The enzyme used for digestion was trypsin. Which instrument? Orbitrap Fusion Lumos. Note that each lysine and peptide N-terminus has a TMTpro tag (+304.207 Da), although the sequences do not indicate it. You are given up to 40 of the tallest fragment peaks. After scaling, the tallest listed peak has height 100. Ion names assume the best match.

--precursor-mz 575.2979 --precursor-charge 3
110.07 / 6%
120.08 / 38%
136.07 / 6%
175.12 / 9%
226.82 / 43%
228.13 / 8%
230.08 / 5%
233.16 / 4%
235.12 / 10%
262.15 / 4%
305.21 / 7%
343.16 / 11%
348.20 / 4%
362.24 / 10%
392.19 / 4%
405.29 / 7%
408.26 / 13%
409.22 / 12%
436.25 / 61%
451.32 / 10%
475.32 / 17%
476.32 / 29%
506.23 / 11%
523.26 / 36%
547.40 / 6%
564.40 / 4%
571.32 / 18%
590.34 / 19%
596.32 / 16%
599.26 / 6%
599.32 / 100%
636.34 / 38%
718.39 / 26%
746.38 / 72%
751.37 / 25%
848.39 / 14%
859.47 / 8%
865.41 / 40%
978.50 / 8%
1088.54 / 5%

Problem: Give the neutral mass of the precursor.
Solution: The calculation (m/z − 1.00728) × 3 returns 1722.872 Da.

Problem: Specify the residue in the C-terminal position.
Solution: Arginine [R].

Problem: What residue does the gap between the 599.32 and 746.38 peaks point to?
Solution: Observed difference: 147.06. Matching residue: phenylalanine (F). Residue mass: 147.07.

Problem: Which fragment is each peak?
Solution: 175.12 = y1, 262.15 = y2, 409.22 = y3, 523.26 = y4, 636.34 = y5, 751.37 = y6, 865.41 = y7, 978.50 = y8, 436.25 = b1, 599.32 = b2, 746.38 = b3, 859.47 = b4, 1088.54 = b6, 392.19 = y3-NH3, 506.23 = y4-NH3, 848.39 = y7-NH3, 408.26 = a1, 571.32 = a2, 718.39 = a3, 228.13 = int(LN), 230.08 = int(ND), 343.16 = int(LND), 120.08 = imm. F, 136.07 = imm. Y, 305.21 = tag ion

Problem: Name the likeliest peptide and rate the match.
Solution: MYFLNDLNFSR
Certainty: 99%
Close rivals: none

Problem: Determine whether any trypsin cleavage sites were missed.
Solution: No missed cleavages.

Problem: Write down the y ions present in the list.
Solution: y1, y2, y3, y4, y5, y6, y7 and y8.

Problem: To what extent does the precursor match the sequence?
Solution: The theoretical m/z is 575.2981, which gives an error of -0.3 ppm.